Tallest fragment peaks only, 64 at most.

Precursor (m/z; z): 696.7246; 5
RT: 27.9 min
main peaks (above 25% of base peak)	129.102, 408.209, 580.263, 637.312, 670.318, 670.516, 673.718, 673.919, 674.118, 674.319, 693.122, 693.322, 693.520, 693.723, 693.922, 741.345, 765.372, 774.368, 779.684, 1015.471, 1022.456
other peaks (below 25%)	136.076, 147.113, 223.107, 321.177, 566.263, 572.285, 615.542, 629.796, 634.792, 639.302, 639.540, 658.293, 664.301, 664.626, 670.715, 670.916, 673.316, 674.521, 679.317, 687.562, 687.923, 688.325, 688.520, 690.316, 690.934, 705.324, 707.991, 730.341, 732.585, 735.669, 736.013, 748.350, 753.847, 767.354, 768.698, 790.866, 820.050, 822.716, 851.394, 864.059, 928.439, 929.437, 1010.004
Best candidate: DQRYTTQEHVTSDRQTSSTDKSYQTQSSSK - 90%
Modified residues: none | Formula: C140H223N45O59 | Precursor mass error: +1.0 ppm | Explained intensity: 68% | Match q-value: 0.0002 | From protein: Titin isoform X1 (LOC113495447, A0A7E5VNR1) | Residues: 483-512
Explained peaks:
* 129.102 = y1-H2O
* 136.076 = immonium Y
* 147.113 = y1
* 321.177 = y3
* 408.209 = y4
* 572.285 = y10++
* 580.263 = b9++
* 629.796 = b10++
* 637.312 = y6
* 664.301 = b5
* 673.718 = y29^5
* 673.919 = y29^5 iso1
* 674.118 = y29^5 iso2
* 674.319 = y29^5 iso3
* 693.122 = p-H2O^5
* 693.322 = p-NH3^5
* 693.520 = p-NH3^5 iso1
* 693.723 = p-NH3^5 iso2
* 693.922 = p-NH3^5 iso3
* 741.345 = b19+++
* 748.350 = y7-NH3
* 765.372 = y7
* 767.354 = y14++
* 774.368 = y21+++
* 779.684 = b20+++
* 820.050 = y22+++
* 851.394 = b22+++
* 928.439 = y8
* 929.437 = y8 iso1
* 1015.471 = y9
* 1022.456 = b8

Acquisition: Sample source (organism): Trichoplusia ni. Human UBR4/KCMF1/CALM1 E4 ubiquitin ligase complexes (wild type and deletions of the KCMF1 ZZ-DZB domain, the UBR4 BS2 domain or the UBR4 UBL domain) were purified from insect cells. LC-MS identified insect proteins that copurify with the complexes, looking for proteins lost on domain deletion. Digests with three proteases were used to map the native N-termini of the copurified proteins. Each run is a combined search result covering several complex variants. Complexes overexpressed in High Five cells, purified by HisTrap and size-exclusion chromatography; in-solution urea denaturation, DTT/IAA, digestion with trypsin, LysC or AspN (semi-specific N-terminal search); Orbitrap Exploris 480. The sample: strain: High Five cells; material: purified recombinant human UBR4/KCMF1/CALM1 complex with copurified insect proteins; extract: HisTrap affinity and size-exclusion purification. Proteins were cut into peptides with Asp-N. The instrument was Orbitrap Exploris 480, and the fragmentation method was HCD.